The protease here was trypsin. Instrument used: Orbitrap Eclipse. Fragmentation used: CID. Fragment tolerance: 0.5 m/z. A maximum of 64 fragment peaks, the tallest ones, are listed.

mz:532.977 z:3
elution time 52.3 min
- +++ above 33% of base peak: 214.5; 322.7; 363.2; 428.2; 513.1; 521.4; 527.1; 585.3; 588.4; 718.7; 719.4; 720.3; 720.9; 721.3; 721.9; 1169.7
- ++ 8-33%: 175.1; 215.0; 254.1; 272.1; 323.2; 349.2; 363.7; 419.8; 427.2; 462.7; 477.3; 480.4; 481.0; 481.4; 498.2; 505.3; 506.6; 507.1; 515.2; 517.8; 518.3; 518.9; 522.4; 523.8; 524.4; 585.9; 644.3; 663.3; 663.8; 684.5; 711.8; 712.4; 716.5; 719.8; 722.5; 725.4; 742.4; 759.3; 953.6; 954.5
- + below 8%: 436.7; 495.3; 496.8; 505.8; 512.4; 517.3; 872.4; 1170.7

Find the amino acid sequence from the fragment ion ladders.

In neutral form, the 3+ precursor at m/z 532.977 has a mass of 1595.909 Da.

Take water plus a proton (19.018) as the start and read the y series from the C-terminus:
y1 175.1: +156.1 = R
y2 272.1: +97.0 = P
y3 428.2: +156.1 = R
y5 644.3: +216.1 = possibly D + T, or E + S
y6 759.3: +115.0 = D
y7 872.4: +113.1 = L/I
From the last y ion up to MH+: 724.5 = unidentified residues

b ions in order from the N-terminus, measured from a proton (1.007):
b2 517.3: +516.3 = possibly D + P, or L/I + V, after taking off the terminal +304.21
b3 588.4: +71.1 = A
b4 725.4: +137.0 = H
b6 953.6: +228.2 = possibly D + L/I, or E + V, or M + P, or N + N
b8 1169.7: +216.1 = possibly D + T, or E + S
From the final b ion to the whole peptide (MH+ minus water): 409.2 = unidentified residues

Sequence with mass gaps: <516.3>AHLD<216.1>RPR. I and L are not distinguished.

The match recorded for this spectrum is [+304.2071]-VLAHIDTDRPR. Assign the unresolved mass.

516.3: [+304.2071]-VL, 516.360 by calculation
216.1: TD, 216.075 by calculation
Peptide mass: 1595.907 Da (calculated).

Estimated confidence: 99%
Annotated peaks:
- precursor-18^3, 527.1
- y5^2, 322.7
- b8^2, 585.3
- b4^2, 363.2
- y3^2, 214.5
- b3, 588.4
- y3, 428.2
- b8, 1169.7
- b6, 953.6
- b6^2, 477.3
- y6, 759.3
- b9^2, 663.3
- y2, 272.1
- y5, 644.3
- b5^2, 419.8
- b10^2, 711.8
- b7-18^2, 518.9
- y6-17, 742.4
- b4, 725.4
- y8^2, 505.3
- y1, 175.1
- b6+i, 954.5
- y2-18 or y6^3, 254.1
- b2, 517.3
- y7, 872.4
- b8+i, 1170.7
- y7^2, 436.7